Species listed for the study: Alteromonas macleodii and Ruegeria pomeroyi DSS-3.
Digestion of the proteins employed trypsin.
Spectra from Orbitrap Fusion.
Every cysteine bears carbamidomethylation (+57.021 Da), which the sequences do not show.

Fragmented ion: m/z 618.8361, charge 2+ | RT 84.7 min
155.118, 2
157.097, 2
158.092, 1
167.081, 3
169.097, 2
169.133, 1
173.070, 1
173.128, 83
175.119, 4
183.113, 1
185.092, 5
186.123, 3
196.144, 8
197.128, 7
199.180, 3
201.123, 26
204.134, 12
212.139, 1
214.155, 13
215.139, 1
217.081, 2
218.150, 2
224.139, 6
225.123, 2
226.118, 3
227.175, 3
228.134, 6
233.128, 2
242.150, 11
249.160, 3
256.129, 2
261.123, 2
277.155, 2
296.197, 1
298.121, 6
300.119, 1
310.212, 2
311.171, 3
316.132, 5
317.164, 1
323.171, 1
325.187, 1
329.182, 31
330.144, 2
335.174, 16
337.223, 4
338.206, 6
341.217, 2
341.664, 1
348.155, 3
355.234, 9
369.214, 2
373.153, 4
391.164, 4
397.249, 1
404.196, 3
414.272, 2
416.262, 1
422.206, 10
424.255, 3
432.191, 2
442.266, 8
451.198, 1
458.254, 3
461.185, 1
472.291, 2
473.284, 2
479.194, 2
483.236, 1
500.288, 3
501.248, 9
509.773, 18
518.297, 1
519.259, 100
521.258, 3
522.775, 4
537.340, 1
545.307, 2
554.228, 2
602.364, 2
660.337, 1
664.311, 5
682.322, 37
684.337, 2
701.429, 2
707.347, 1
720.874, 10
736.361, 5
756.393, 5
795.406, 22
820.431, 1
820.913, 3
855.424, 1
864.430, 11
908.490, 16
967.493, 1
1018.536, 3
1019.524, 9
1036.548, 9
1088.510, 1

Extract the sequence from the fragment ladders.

The precursor, m/z 618.8361 with charge state 2+, has neutral mass 1235.658 Da.

Take water plus a proton (19.018) as the start and read the y series from the C-terminus:
y2 204.134: +185.116 = a gap, perhaps G + K
y3 335.174: +131.040 = M
y4 422.206: +87.032 = S
y5 519.259: +97.053 = P
y6 682.322: +163.063 = Y
y7 795.406: +113.084 = L/I
y8 908.490: +113.084 = L/I
y9 1036.548: +128.058 = Q
Step from the final y ion to the whole peptide (MH+): 200.12 = a gap, perhaps L/I + S, or T + V

b-ion series, N-terminus onward, starting at 1.007 (a proton):
b2 201.123: +200.116 = a gap, perhaps L/I + S, or T + V
b3 329.182: +128.059 = Q
b4 442.266: +113.084 = L/I

From these steps alone: {200.116}QLLYPSM{185.116}. L is written for L/I.

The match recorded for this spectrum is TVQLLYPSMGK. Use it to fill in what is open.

200.116 Da is TV, whose residues add up to 200.116.
185.116 Da is GK, whose residues add up to 185.116.
Total: 1235.658 Da calculated, 1235.658 Da from the precursor.

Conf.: secure
Peak assignments: internal-PS-CO 157.097, internal-PS-H2O 167.081, a(2) 173.128, b(2)-H2O 183.113, internal-PS 185.092, y(2)-H2O 186.123, internal-LL-CO 199.180, b(2) 201.123, y(2) 204.134, internal-QL-CO 214.155, internal-LL 227.175, internal-VQ 228.134, internal-YP-CO 233.128, internal-QL 242.150, internal-LY-CO 249.160, internal-YP 261.123, internal-LY 277.155, internal-PSM-H2O 298.121, b(3)-H2O 311.171, internal-PSM 316.132, y(3)-H2O 317.164, b(3) 329.182, internal-YPS-H2O 330.144, y(3) 335.174, internal-VQL 341.217, y(6)++ 341.664, internal-YPS 348.155, internal-QLL 355.234, internal-PSMG 373.153, y(4)-H2O 404.196, a(4) 414.272, y(4) 422.206, b(4)-H2O 424.255, b(4) 442.266, internal-YPSM 479.194, y(5)-H2O 501.248, y(9)-H2O++ 509.773, internal-QLLY 518.297, y(5) 519.259, b(5)-H2O 537.340, y(6)-H2O 664.311, y(6) 682.322, y(7) 795.406, y(8) 908.490, y(9)-H2O 1018.536, y(9)-NH3 1019.524, y(9) 1036.548